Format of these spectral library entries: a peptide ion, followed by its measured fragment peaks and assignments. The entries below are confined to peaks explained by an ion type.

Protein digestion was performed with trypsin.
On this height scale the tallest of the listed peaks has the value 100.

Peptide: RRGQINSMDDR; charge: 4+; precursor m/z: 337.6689
[104.052,78] <immonium M>
[112.086,9] <immonium R-NH3>
[158.092,13] <y1-NH3+>
[175.118,67] <y1+>
[249.648,8] <b4++>
[290.144,88] <y2+>
[306.192,11] <b5++>
[363.211,69] <b6++>
[397.720,16] <b7-H2O++>
[405.172,100] <y3+>
[406.727,46] <b7++>
[481.265,14] <b4-NH3+>
Estimated confidence: 0.99